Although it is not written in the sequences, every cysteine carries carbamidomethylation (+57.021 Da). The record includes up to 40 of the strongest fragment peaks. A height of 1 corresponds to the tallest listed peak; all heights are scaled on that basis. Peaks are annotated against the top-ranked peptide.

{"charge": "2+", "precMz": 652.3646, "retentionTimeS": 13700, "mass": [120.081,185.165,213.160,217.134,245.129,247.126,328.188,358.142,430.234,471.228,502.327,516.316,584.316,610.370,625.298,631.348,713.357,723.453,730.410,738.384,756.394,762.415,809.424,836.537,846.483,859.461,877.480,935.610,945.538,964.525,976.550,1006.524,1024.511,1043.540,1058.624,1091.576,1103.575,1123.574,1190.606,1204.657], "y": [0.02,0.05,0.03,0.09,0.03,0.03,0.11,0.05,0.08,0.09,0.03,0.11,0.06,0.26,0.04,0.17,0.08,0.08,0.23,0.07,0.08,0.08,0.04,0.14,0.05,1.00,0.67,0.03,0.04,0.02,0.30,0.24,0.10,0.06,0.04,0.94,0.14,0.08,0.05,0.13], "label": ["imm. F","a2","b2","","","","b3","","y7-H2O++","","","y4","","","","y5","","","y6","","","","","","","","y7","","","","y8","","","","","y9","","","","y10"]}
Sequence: VLDVFVDEVLR 90%
PTMs: none
Formula: C60H98N14O18
Calculated mass: 1302.7184 Da
Precursor error: -2.8 ppm
Bonds covered: 7 of 10
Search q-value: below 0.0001
Order taken from the database: E8-R11

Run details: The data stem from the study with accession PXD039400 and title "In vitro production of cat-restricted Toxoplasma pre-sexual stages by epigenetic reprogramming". Organisms in this study: Homo sapiens and Toxoplasma gondii RH. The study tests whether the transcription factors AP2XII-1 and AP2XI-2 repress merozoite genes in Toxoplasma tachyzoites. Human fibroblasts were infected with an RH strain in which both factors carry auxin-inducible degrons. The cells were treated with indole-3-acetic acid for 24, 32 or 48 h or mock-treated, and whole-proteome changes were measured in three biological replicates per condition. Recorded for this sample: strain: RH AP2XII-1 mAID / AP2XI-2 mAID; material: infected human foreskin fibroblast cells; genotype: AP2XII-1 and AP2XI-2 conditional double knockdown (auxin-inducible degron); treatment: indole-3-acetic acid (AP2 depletion); time: 48 h; medium: DMEM with 10% fetal bovine serum. The peptides come from proteins digested with trypsin. The mass spectrometer was Q Exactive HF.